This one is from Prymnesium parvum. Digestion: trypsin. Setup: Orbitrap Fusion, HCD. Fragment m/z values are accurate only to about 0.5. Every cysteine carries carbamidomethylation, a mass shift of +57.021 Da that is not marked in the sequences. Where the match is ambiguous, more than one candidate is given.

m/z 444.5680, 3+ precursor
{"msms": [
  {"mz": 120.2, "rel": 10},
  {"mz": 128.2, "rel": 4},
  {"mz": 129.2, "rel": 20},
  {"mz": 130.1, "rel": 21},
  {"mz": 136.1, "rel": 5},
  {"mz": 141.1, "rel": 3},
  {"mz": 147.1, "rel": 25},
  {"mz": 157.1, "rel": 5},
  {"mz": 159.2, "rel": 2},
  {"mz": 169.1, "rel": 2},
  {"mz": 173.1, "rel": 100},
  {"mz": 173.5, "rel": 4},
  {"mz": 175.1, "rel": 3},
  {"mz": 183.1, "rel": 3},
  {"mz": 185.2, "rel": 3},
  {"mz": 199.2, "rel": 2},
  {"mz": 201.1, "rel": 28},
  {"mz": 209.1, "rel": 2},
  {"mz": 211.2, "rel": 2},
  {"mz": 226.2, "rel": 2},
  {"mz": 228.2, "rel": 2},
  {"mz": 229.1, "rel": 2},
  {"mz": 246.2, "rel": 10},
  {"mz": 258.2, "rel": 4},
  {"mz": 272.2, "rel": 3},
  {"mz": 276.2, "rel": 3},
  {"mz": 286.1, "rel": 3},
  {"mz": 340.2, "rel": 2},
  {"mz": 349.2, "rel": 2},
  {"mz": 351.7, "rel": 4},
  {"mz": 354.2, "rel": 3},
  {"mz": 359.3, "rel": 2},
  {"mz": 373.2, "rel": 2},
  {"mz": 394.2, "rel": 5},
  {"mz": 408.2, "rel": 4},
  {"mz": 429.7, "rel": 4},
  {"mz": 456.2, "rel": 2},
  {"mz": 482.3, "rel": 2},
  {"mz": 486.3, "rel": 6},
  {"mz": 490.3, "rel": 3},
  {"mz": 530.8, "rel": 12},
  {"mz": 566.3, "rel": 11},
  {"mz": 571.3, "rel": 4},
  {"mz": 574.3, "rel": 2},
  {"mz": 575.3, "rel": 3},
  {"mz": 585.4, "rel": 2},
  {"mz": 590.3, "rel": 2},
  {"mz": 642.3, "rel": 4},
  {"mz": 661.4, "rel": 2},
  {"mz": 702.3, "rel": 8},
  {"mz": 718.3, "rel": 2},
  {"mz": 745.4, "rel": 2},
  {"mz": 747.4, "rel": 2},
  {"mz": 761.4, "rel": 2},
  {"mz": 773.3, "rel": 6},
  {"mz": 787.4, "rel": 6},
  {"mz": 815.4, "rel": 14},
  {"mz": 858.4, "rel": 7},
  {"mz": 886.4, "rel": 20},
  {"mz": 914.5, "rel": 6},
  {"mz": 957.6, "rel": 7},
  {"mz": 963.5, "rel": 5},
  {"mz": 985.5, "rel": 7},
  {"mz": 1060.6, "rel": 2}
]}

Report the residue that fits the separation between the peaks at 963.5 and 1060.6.
The two peaks differ by 97.1; this matches proline (P), residue mass 97.1.

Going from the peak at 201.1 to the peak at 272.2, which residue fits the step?
Delta = 71.1; match: alanine (A) (residue mass 71.0).

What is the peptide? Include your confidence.
SLAPSDRDMLVK
Probability: 99%

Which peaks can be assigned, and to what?
173.1 [a2], 201.1 [b2], 147.1 [y1], 130.1 [y1-NH3], 129.2 [y1-H2O], 530.8 [y9(2+)], 566.3 [y10(2+)], 246.2 [y2], 963.5 [y8], 571.3 [b6], 286.1 [b6(2+)], 183.1 [b2-H2O], 272.2 [b3], 490.3 [y4], 482.3 [y8(2+)], 228.2 [y2-H2O], 1060.6 [y9], 761.4 [y6]

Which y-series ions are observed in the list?
y1, y2, y4, y6, y8, y9 and y10.

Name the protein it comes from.
Cyclic nucleotide-binding domain-containing protein (AB1Y20_006980, A0AB34J013), residues 115 to 126.